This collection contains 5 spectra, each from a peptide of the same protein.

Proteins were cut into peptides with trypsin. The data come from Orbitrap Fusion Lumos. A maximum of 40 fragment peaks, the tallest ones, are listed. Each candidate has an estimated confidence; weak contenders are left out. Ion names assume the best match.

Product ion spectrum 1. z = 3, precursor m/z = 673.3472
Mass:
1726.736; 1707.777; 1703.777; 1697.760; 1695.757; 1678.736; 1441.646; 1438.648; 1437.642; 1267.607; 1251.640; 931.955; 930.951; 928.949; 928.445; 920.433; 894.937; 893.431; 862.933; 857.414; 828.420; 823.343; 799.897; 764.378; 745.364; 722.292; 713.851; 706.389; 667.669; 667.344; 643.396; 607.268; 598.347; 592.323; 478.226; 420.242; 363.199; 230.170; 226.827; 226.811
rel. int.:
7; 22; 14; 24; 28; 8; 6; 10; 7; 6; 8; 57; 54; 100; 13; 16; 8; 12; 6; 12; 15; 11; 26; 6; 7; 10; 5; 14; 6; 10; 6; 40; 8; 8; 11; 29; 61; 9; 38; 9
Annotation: 363.199 y3 +STR | 478.226 y4 +D | 607.268 y5 +E | 722.292 y6 +D | 823.343 y7 +T | 713.851 y10 2+ +GNK[+304.2071] | 764.378 y11 2+ +T | 799.897 y12 2+ +A | 420.242 b1 +[+304.2071]-D | 592.323 b3 +AT | 598.347 b6 2+ +GNK[+304.2071] | 706.389 b8 2+ +TD | 828.420 b10 2+ +ED | 862.933 b11-H2O 2+ | 667.344 p-H2O 3+ | 667.669 p-NH3 3+
Best match: [+304.2071]-DATGNK[+304.2071]TDEDSTR (very high)

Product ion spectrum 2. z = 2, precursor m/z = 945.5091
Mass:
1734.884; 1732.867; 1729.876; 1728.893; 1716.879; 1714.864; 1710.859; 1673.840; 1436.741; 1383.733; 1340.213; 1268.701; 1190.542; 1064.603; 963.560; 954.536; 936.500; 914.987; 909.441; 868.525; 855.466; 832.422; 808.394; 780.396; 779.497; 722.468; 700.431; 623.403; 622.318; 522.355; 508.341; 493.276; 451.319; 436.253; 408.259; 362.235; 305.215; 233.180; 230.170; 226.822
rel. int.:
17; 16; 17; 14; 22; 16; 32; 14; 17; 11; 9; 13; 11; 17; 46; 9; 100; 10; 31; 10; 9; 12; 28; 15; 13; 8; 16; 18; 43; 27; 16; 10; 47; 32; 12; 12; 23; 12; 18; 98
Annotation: 451.319 y1 +K[+304.2071] | 522.355 y2 +A | 623.403 y3 +T | 722.468 y4 +V | 779.497 y5 +G | 1268.701 y8 +WTW[+15.9949] | 436.253 b1 +[+304.2071]-M | 493.276 b2 +G | 622.318 b3 +E | 808.394 b4 +W | 909.441 b5 +T | 963.560 y6-H2O | 1064.603 y7-H2O | 1436.741 y10-H2O | 408.259 a1 | 780.396 a4 | 936.500 p-H2O 2+ | 305.215 intact tag
Best match: [+304.2071]-MGEWTW[+15.9949]GVTAK[+304.2071] (high)

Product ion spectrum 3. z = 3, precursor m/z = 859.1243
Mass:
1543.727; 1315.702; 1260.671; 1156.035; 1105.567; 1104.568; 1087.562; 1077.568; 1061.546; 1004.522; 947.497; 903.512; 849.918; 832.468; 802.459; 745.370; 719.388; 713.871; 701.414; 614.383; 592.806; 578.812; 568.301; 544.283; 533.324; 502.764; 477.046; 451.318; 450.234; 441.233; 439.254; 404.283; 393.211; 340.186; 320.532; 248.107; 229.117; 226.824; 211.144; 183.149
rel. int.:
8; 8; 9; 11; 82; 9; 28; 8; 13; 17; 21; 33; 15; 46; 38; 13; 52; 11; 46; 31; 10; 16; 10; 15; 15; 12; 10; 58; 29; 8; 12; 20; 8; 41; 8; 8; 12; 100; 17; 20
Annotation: 451.318 y1 +K[+304.2071] | 614.383 y2 +Y | 701.414 y3 +S | 802.459 y4 +T | 903.512 y5 +T | 1260.671 y8 +EVE | 404.283 b1 +[+304.2071]-V | 533.324 b2 +E | 719.388 b4 +AD | 832.468 b5 +L | 947.497 b6 +N[+0.9840] | 1004.522 b7 +G | 1105.567 b8 +T | 1315.702 b10 +PI | 1087.562 b8-H2O | 1077.568 a8 | 183.149 internal PI-CO | 211.144 internal PI | 229.117 internal DL | 340.186 internal PIE | 439.254 internal PIEV | 441.233 internal TPIE | 568.301 internal PIEVE
Best match: [+304.2071]-VEADLN[+0.9840]GTPIEVETTSYK[+304.2071] (very high)

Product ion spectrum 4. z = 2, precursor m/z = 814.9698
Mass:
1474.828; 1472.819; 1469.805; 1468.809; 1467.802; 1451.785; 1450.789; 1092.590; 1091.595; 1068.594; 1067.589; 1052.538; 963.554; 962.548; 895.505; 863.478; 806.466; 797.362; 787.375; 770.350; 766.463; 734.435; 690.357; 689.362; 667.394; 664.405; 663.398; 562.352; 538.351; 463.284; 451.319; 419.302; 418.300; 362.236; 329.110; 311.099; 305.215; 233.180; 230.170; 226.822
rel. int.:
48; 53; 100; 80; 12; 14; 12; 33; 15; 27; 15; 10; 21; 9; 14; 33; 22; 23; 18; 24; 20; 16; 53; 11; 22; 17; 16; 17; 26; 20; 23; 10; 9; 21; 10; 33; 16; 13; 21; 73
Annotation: 451.319 y1 +K[+304.2071] | 538.351 y2 +S | 667.394 y3 +E | 766.463 y4 +V | 895.505 y5 +E | 1067.589 y7 +TA | 362.236 b1 +[+304.2071]-G | 463.284 b2 +T | 562.352 b3 +V | 663.398 b4 +T | 734.435 b5 +A | 863.478 b6 +E | 962.548 b7 +V | 1091.595 b8 +E | 305.215 intact tag
Best match: [+304.2071]-GTVTAEVESK[+304.2071] (very high)

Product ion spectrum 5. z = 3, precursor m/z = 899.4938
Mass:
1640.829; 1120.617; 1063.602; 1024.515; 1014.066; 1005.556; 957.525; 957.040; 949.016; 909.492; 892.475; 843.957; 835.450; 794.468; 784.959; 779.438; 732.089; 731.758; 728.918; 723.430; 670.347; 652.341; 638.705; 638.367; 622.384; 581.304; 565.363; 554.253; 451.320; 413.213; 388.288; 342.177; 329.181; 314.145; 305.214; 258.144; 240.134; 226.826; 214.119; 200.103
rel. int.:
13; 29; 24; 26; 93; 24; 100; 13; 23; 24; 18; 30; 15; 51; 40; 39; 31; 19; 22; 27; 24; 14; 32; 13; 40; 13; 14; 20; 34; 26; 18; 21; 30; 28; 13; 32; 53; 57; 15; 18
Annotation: 451.320 y1 +K[+304.2071] | 565.363 y2 +N | 622.384 y3 +G | 723.430 y4 +T | 794.468 y5 +A | 909.492 y6 +D | 1024.515 y7 +D | 728.918 y8 2+ +K[+304.2071] | 779.438 y9 2+ +T | 843.957 y10 2+ +E | 957.525 y12 2+ +LN | 1014.066 y13 2+ +I | 1063.602 y14 2+ +V | 1120.617 y15 2+ +N | 258.144 b3 +ASV | 329.181 b4 +A | 670.347 b7 +QNV | 892.475 y6-NH3 | 835.450 y10-NH3 2+ | 949.016 y12-NH3 2+ | 1005.556 y13-NH3 2+ | 240.134 b3-H2O | 554.253 b6-NH3 | 652.341 b7-H2O | 200.103 internal AQ | 214.119 internal NV | 314.145 internal AQN | 342.177 internal QNV | 413.213 internal VAQN | 305.214 intact tag
Best match: ASVAQNVILNETK[+304.2071]DDATGNK[+304.2071] (very high)

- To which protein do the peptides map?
  Major outer membrane protein (Bd0427, Q6MQN4).

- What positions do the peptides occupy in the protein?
  MGEWTWGVTAK (125-135), GTVTAEVESK (181-190), VEADLNGTPIEVETTSYK (216-233), ASVAQNVILNETKDDATGNK (286-305), DATGNKTDEDSTR (300-312).

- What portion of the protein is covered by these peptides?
  covered=66; length=353 residues; coverage=19%